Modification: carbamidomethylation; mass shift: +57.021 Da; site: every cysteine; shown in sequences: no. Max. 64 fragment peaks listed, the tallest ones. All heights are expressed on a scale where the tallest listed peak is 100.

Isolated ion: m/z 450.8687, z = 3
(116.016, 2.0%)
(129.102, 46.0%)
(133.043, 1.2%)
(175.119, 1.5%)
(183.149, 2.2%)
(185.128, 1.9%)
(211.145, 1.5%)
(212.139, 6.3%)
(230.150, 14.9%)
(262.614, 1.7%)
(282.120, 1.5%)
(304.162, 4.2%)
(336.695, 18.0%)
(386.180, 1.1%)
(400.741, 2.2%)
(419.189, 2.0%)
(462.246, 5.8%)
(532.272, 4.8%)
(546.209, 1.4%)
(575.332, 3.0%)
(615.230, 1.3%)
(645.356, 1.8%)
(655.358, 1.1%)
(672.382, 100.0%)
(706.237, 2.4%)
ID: RDNCCILDER
Assignment confidence: 90%
Modified residues: only the fixed ones
Molecular formula: C51H87N19O20S2
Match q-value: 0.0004
Source protein: Fibrinogen gamma chain (FGG, P02679)
Residues: 31-40
Measured neutral mass: 1349.584 Da
Specificity: one end was not made by the enzyme
Order not shown by the fragments: R1-N3
Fragment assignments:
(116.016, 2.0%) unknown
(129.102, 46.0%) unknown
(133.043, 1.2%) C(cam) immonium
(175.119, 1.5%) y1
(183.149, 2.2%) unknown
(185.128, 1.9%) unknown
(211.145, 1.5%) unknown
(212.139, 6.3%) unknown
(230.150, 14.9%) unknown
(262.614, 1.7%) unknown
(282.120, 1.5%) unknown
(304.162, 4.2%) y2
(336.695, 18.0%) unknown
(386.180, 1.1%) b3
(400.741, 2.2%) unknown
(419.189, 2.0%) y3
(462.246, 5.8%) unknown
(532.272, 4.8%) y4
(546.209, 1.4%) b4
(575.332, 3.0%) unknown
(615.230, 1.3%) unknown
(645.356, 1.8%) y5
(655.358, 1.1%) unknown
(672.382, 100.0%) unknown
(706.237, 2.4%) b5

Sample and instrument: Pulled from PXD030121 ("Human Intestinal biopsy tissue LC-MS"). Taxon: Homo sapiens. Biopsy ground in liquid nitrogen, TCA/acetone precipitation, urea solubilisation, reduction/alkylation, trypsin digestion; EASY-nLC 1200 nanoflow LC, Orbitrap Exploris 480, label-free. Experimental condition: material: colon biopsy tissue; clinical group: severe ulcerative colitis; treatment: none (no infliximab history). enzyme=trypsin. MS instrument: Orbitrap Exploris 480 | fragmentation: HCD.